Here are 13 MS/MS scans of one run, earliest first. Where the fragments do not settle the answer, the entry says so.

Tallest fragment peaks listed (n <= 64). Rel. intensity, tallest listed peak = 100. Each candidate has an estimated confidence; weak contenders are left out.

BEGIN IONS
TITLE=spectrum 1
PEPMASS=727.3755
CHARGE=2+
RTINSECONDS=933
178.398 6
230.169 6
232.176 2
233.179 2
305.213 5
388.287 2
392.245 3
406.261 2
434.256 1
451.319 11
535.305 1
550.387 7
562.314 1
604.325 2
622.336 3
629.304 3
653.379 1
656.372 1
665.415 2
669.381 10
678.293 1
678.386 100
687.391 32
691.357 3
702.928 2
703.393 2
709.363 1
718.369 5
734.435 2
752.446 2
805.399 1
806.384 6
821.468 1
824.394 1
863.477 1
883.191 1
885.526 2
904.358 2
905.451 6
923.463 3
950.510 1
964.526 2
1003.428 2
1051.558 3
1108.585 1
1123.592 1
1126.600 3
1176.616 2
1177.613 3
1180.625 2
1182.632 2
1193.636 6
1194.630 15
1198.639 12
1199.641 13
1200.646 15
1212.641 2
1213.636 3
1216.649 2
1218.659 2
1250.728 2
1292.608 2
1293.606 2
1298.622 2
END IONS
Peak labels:
305.213 → intact tag
392.245 → b1
451.319 → y1
550.387 → y2
604.325 → b3-H2O
622.336 → b3
665.415 → y3
678.386 → precursor-H3PO4++
691.357 → b4-H3PO4
718.369 → precursor-H2O++
734.435 → y4-H3PO4
806.384 → b5-H3PO4
863.477 → y5-H3PO4
904.358 → b5
905.451 → b6-H3PO4
964.526 → y6-H3PO4
1003.428 → b6
Assignment: (+304.21)-STES(+79.97)DVK(+304.21)
Confidence: probable, 85%
Other contenders: (+304.21)-ST(+79.97)ESDVK(+304.21) (outside chance, 15%)

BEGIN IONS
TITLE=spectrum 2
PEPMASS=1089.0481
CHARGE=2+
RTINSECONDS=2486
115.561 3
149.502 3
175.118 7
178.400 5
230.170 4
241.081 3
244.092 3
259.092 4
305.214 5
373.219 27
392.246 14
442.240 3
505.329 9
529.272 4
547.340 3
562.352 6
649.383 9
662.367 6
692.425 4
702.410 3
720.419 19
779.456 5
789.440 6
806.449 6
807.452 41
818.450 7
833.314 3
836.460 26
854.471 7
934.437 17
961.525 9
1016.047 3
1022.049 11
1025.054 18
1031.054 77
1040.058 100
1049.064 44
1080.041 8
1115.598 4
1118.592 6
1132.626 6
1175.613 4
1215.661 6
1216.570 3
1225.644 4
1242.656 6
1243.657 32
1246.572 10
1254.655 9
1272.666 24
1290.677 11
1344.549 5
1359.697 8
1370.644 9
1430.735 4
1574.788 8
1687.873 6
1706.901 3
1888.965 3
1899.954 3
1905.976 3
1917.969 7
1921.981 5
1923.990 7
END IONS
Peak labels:
175.118 → y1
305.214 → intact tag
373.219 → y3
392.246 → b1
442.240 → y4-H3PO4
505.329 → b2
529.272 → y5-H3PO4
562.352 → b3
649.383 → b4
692.425 → a5
702.410 → b5-H2O
720.419 → b5
779.456 → a6
789.440 → b6-H2O
807.452 → b6
836.460 → y8-H3PO4
934.437 → y8
961.525 → b8
1040.058 → precursor-H3PO4++
1080.041 → precursor-H2O++
1115.598 → b10
1118.592 → y11-H3PO4
1175.613 → y12-H3PO4
1215.661 → a11
1216.570 → y11
1225.644 → b11-H2O
1243.657 → b11
1272.666 → y13-H3PO4
1359.697 → y14-H3PO4
1370.644 → y13
1430.735 → y15-H3PO4
1574.788 → y17-H3PO4
1687.873 → y18-H3PO4
1706.901 → b16-H3PO4
Assignment: (+304.21)-SLGSASPGPGQPPLSS(+79.97)PTR
Confidence: probable, 95%

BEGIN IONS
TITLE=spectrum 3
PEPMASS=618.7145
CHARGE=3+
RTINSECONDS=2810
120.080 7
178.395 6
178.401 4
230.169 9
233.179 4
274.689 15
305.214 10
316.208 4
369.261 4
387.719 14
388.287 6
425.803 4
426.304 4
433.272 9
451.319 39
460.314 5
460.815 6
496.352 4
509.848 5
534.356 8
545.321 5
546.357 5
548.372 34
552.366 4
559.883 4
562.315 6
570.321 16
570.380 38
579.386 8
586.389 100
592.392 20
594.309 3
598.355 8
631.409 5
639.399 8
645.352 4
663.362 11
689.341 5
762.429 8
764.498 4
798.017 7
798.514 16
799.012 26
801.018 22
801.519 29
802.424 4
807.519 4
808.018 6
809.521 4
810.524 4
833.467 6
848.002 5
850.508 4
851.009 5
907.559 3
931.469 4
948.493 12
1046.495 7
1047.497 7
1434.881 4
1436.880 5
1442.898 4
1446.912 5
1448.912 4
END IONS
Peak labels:
305.214 → intact tag
369.261 → b1++
425.803 → b2++
426.304 → b2++ 13C
451.319 → y1
460.314 → b3-H3PO4++
460.815 → b3-H3PO4++ 13C
509.848 → b4-H3PO4++
534.356 → y2-H2O
552.366 → y2
639.399 → y3
Assignment: (+304.21)-K(+304.21)IS(+79.97)VVSTK(+304.21)
Confidence: probable, 90%

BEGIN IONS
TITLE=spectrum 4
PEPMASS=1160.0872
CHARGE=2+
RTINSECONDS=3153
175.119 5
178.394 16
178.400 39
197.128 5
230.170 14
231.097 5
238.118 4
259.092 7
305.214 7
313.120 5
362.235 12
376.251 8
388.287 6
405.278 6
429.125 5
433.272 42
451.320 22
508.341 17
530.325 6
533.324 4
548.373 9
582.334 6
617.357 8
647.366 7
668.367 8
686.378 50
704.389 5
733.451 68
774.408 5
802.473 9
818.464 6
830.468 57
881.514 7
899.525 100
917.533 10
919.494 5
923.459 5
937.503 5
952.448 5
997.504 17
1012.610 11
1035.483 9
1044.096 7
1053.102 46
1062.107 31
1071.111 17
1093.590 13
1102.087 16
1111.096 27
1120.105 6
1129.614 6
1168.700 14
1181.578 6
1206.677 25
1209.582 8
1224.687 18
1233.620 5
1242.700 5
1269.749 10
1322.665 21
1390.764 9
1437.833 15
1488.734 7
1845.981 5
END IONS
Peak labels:
305.214 → intact tag
362.235 → b1
405.278 → a2
433.272 → b2
451.320 → y1
508.341 → y2
530.325 → b3
617.357 → b4
686.378 → b5-H3PO4
733.451 → y4
802.473 → y5-H3PO4
899.525 → y6-H3PO4
952.448 → b7
997.504 → y6
1012.610 → y7-H3PO4
1035.483 → b8-H2O
1111.096 → precursor-H3PO4++
1168.700 → y9-H3PO4
1209.582 → b10
1224.687 → b11-H3PO4
1269.749 → y10-H3PO4
1322.665 → b11
1437.833 → y12-H3PO4
1488.734 → b13-H3PO4
Assignment: (+304.21)-GAPSS(+79.97)PATGVLPS(+79.97)PQGK(+304.21)
Confidence: secure, 99%

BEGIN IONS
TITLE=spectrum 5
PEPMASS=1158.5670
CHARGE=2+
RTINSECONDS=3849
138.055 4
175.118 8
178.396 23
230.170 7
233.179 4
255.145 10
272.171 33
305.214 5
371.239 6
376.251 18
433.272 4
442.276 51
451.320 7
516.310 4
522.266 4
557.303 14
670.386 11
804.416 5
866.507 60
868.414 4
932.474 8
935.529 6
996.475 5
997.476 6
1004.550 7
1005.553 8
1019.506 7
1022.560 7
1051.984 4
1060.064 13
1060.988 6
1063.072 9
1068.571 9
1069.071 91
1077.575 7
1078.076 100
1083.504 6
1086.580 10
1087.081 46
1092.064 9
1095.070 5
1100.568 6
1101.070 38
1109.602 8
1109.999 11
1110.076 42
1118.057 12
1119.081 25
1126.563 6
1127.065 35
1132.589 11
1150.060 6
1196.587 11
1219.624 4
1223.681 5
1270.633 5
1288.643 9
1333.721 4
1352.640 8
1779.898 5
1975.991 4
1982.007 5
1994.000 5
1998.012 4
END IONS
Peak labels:
175.118 → y1
255.145 → y2-NH3
272.171 → y2
305.214 → intact tag
371.239 → y3
376.251 → b1
433.272 → b2
442.276 → y4
516.310 → b3-CH4SO
557.303 → y5
670.386 → y6
804.416 → b6-CH4SO
866.507 → y8
868.414 → b6
932.474 → b7-CH4SO
935.529 → y9-H3PO4
996.475 → b7
997.476 → b7 13C
1019.506 → b8-CH4SO
1022.560 → y10-H3PO4
1083.504 → b8
1126.563 → precursor-CH4SO++
1132.589 → b9-CH4SO
1196.587 → b9
1219.624 → b10-CH4SO
1352.640 → b11-H3PO4
Assignment: (+304.21)-AGM(+15.99)SSNQSISS(+79.97)PVLDAVPR
Confidence: probable, 95%

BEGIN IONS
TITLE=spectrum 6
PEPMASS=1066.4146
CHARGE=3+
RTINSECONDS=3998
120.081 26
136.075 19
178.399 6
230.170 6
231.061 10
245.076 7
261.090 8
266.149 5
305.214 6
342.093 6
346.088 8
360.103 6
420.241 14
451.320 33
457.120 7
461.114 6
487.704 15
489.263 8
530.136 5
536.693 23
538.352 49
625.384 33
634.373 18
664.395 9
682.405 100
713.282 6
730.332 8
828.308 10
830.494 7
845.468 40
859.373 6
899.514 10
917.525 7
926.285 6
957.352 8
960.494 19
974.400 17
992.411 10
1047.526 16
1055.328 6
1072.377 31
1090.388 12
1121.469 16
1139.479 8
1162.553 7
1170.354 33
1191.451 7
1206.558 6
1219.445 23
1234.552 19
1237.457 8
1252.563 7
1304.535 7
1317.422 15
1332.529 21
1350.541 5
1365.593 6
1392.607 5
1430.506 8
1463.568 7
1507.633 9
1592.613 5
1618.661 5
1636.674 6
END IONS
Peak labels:
120.081 → imm F
136.075 → imm Y
231.061 → int. DD
245.076 → int. DE
261.090 → int. ME
305.214 → intact tag
342.093 → int. DED-H2O
346.088 → int. DDD
360.103 → int. DED
420.241 → b1
451.320 → y1
461.114 → int. DDDD
489.263 → b2-H3PO4
538.352 → y2
625.384 → y3
664.395 → y4-H2O
682.405 → y4
713.282 → b4-H3PO4
828.308 → b5-H3PO4
845.468 → y5
926.285 → b5
957.352 → b6-H3PO4
960.494 → y6
1047.526 → y7
1055.328 → b6
1072.377 → b7-H3PO4
1162.553 → y8
1170.354 → b7
1219.445 → b8-H3PO4
1317.422 → b8
1332.529 → b9-H3PO4
1392.607 → y10
1430.506 → b9
1463.568 → b10-H3PO4
1507.633 → y11
1592.613 → b11-H3PO4
1618.661 → y12-H2O
1636.674 → y12
Assignment: (+304.21)-DS(+79.97)GS(+79.97)DEDFLMEDDDDSDYGSSK(+304.21)
Confidence: secure, 99%

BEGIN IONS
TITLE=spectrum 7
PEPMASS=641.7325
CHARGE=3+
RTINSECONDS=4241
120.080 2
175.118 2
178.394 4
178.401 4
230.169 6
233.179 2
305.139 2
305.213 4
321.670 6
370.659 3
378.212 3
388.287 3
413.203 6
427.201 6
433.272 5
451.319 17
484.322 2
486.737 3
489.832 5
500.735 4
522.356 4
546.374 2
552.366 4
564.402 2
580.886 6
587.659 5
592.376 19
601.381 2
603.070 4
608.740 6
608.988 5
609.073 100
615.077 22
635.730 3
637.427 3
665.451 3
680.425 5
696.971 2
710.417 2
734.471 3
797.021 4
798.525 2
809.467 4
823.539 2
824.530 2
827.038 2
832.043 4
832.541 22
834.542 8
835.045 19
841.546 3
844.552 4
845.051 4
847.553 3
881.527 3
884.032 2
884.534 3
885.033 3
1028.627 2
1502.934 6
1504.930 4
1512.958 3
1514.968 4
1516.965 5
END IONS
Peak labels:
305.213 → intact tag
433.272 → b1
451.319 → y1
489.832 → b3++
546.374 → b4++
552.366 → y2
580.886 → b5-H3PO4++
609.073 → precursor-H3PO4+++
635.730 → precursor-H2O+++
637.427 → b6-H3PO4++
665.451 → y3
696.971 → y7-H3PO4++
734.471 → y4-H3PO4
847.553 → y5-H3PO4
Assignment: (+304.21)-QLK(+304.21)LS(+79.97)ITK(+304.21)
Confidence: secure, 99%

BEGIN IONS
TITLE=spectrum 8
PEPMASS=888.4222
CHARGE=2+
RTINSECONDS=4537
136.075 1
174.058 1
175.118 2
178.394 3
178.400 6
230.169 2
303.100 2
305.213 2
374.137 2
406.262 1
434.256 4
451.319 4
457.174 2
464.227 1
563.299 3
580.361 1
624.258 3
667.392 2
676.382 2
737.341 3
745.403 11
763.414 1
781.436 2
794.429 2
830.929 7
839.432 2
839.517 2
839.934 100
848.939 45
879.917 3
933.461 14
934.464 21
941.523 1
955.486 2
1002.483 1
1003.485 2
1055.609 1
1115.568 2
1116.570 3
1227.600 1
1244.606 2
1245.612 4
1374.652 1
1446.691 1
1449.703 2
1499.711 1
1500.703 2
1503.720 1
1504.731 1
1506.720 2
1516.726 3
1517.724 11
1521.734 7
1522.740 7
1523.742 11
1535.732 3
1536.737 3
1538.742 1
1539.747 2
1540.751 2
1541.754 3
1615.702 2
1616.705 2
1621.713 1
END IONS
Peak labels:
175.118 → y1
305.213 → intact tag
406.262 → a1
434.256 → b1
464.227 → y4
563.299 → b2
624.258 → y5
676.382 → b3
737.341 → y6
745.403 → b4-H3PO4
839.432 → precursor-H3PO4++
933.461 → y8
941.523 → b6-H3PO4
1002.483 → y9-H3PO4
1115.568 → y10-H3PO4
1244.606 → y11-H3PO4
Assignment: (+304.21)-EELS(+79.97)PVLC(+57.02)MASR
Confidence: secure, 99%

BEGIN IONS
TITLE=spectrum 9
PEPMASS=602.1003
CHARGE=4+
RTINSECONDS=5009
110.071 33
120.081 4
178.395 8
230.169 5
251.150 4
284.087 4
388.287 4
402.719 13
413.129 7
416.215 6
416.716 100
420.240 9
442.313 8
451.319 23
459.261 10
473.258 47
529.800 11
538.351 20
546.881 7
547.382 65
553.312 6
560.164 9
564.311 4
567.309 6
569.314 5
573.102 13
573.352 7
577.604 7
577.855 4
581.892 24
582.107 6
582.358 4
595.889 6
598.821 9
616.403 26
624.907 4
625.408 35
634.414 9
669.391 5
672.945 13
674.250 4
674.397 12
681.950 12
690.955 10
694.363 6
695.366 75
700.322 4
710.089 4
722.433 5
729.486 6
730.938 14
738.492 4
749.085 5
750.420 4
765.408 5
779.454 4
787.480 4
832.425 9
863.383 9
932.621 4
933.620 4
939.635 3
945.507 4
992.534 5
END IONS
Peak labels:
110.071 → imm H
120.081 → imm F
251.150 → int. HL
416.716 → b4++
420.240 → b1
442.313 → y2++
451.319 → y1
473.258 → b5++
529.800 → b6++
547.382 → y4++
564.311 → b7-H2O++
567.309 → b2
577.604 → precursor-H3PO4++++
577.855 → precursor-H3PO4++++ 13C
581.892 → y5-H3PO4++
625.408 → y6-H3PO4++
674.397 → y6++
681.950 → y7-H3PO4++
695.366 → b3
730.938 → y7++
738.492 → y8-H3PO4++
787.480 → y8++
832.425 → b4
945.507 → b5
Assignment: (+304.21)-DFQHLISS(+79.97)PLK(+304.21)K(+304.21)
Confidence: probable, 95%

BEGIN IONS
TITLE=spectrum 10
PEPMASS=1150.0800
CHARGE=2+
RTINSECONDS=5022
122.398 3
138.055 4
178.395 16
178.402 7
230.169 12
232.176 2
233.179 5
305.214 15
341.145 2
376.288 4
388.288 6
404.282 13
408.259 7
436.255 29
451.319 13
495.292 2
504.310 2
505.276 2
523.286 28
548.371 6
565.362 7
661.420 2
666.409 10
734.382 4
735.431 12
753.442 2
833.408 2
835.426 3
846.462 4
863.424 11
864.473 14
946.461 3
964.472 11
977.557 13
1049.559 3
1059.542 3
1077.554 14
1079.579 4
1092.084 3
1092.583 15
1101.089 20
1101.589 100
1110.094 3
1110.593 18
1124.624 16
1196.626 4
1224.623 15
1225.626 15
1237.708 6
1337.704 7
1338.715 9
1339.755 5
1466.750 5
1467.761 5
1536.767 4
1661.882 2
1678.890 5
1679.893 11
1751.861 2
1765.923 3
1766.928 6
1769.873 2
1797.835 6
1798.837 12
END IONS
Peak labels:
305.214 → intact tag
341.145 → int. PNE
408.259 → a1
436.255 → b1
451.319 → y1
495.292 → a2
505.276 → b2-H2O
523.286 → b2
565.362 → y2
666.409 → y3
734.382 → b4
735.431 → y4-H3PO4
833.408 → y4
835.426 → a5
863.424 → b5
864.473 → y5-H3PO4
946.461 → b6-H2O
964.472 → b6
977.557 → y6-H3PO4
1049.559 → a7
1059.542 → b7-H2O
1077.554 → b7
1101.089 → precursor-H3PO4++
1124.624 → y7-H3PO4
1196.626 → a8
1224.623 → b8
1225.626 → b8 13C
1237.708 → y8-H3PO4
1337.704 → b9
1338.715 → b9 13C
1466.750 → b10
1467.761 → b10 13C
1678.890 → y12-H3PO4
1765.923 → y13-H3PO4
Assignment: (+304.21)-MSPNETLFLES(+79.97)TNK(+304.21)
Confidence: secure, 98%

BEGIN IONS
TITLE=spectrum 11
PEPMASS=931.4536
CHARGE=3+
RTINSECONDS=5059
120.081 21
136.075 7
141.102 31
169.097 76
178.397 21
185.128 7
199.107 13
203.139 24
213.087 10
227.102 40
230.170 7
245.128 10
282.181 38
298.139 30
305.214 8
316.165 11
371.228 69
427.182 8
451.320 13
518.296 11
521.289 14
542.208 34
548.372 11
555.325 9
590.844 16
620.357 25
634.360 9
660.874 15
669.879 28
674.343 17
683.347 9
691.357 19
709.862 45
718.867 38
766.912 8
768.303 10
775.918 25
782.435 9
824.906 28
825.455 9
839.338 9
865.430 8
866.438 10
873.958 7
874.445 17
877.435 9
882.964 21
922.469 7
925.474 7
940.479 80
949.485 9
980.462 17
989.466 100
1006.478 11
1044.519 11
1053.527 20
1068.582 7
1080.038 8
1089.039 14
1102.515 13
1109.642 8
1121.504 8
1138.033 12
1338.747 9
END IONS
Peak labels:
120.081 → imm F
141.102 → int. AP-CO
169.097 → int. AP
185.128 → y2-H2O
199.107 → int. PE-CO
203.139 → y2
213.087 → int. PD
227.102 → int. PE
245.128 → int. FP
282.181 → int. PAL
298.139 → int. PEA
305.214 → intact tag
316.165 → int. AFP
371.228 → y4
427.182 → int. PDVD
518.296 → y5
521.289 → b2
542.208 → int. PDVDD
555.325 → b5-H3PO4++
590.844 → b6-H3PO4++
634.360 → b7-H3PO4++
669.879 → b8-H3PO4++
674.343 → b7-H2O++
683.347 → b7++
709.862 → b8-H2O++
718.867 → b8++
775.918 → b10-H3PO4++
824.906 → b10++
825.455 → b11-H3PO4++
865.430 → b11-H2O++
874.445 → b11++
882.964 → b12-H3PO4++
940.479 → b13-H3PO4++
980.462 → b13-H2O++
989.466 → b13++
1053.527 → b15-H3PO4++
1089.039 → b16-H3PO4++
1102.515 → b15++
1109.642 → b5-H3PO4
1138.033 → b16++
1338.747 → b8-H3PO4
Assignment: (+304.21)-TDK(+304.21)SS(+79.97)ASAPDVDDPEAFPALA
Confidence: uncertain, 55%
Other contenders: (+304.21)-TDK(+304.21)S(+79.97)SASAPDVDDPEAFPALA (uncertain, 40%)

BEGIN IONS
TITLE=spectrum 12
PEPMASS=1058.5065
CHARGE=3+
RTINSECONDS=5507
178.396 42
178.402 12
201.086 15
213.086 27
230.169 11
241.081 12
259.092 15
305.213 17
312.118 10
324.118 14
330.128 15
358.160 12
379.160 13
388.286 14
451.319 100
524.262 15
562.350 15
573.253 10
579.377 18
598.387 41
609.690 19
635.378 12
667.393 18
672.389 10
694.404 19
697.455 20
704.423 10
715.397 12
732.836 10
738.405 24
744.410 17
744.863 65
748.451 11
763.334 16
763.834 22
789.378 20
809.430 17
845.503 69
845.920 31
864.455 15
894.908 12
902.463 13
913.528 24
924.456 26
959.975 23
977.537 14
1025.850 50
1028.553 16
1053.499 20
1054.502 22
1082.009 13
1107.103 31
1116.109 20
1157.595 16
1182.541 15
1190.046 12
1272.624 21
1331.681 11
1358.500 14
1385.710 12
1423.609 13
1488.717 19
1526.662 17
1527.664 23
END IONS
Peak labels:
305.213 → intact tag
358.160 → int. LDE
451.319 → y1
524.262 → b7-H3PO4++
573.253 → b7++
598.387 → y2
635.378 → b3
697.455 → y3
715.397 → b4-NH3
732.836 → b12-H3PO4++
789.378 → b13-H3PO4++
845.920 → b14-H3PO4++
894.908 → b14++
902.463 → b15-H3PO4++
913.528 → y5
959.975 → b16-H3PO4++
1025.850 → precursor-H3PO4+++
1028.553 → y6
1082.009 → b18-H3PO4++
1157.595 → y7
1190.046 → b20-H3PO4++
1272.624 → y8
1385.710 → y9
Assignment: (+304.21)-SSRPS(+79.97)MDSEGGSLLLDEDSEVFK(+304.21)
Confidence: favoured, 80%
Other contenders: something unlisted (outside chance, 20%)

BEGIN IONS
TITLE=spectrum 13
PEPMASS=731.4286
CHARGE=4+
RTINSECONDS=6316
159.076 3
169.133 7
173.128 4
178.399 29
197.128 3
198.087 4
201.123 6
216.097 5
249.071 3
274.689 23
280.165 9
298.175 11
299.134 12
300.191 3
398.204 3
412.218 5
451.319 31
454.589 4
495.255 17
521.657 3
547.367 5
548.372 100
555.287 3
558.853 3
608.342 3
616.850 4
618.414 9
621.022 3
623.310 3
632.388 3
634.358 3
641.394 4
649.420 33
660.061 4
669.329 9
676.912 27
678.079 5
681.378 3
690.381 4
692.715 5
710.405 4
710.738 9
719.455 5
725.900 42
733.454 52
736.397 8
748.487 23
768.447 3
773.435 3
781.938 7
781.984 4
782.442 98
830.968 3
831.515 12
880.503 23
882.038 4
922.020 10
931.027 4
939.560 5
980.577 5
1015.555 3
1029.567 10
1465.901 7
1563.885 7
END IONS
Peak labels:
159.076 → int. TG
169.133 → int. PV-CO
173.128 → int. LS-CO
197.128 → int. PV
198.087 → int. SQ-H2O
201.123 → int. LS
216.097 → int. SQ
274.689 → y2++
280.165 → int. PVT-H2O
298.175 → int. PVT
300.191 → int. TVV
412.218 → int. PVTGG
451.319 → y1
548.372 → y2
616.850 → b5++
632.388 → y3-NH3
641.394 → b6-H3PO4++
649.420 → y3
676.912 → b7-H3PO4++
681.378 → b6-H2O++
690.381 → b6++
725.900 → b7++
733.454 → b8-H3PO4++
748.487 → y4
773.435 → b8-H2O++
781.984 → b9-H3PO4++
782.442 → b8++
830.968 → b9++
831.515 → b10-H3PO4++
880.503 → b10++
882.038 → b11-H3PO4++
922.020 → b11-H2O++
931.027 → b11++
1029.567 → b14-H2O++
1465.901 → b8-H3PO4
1563.885 → b8
Assignment: (+304.21)-K(+304.21)LSQS(+79.97)FALPVTGGTVVTPK(+304.21)
Confidence: uncertain, 50%
Other contenders: (+304.21)-K(+304.21)LS(+79.97)QSFALPVTGGTVVTPK(+304.21) (uncertain, 45%)

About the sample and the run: The sample was sourced from Homo sapiens. Conditions of this sample: extract: phosphopeptide enrichment (Fe-NTA). The digestion used trypsin. The instrument was Orbitrap Fusion Lumos, and the fragmentation method was HCD.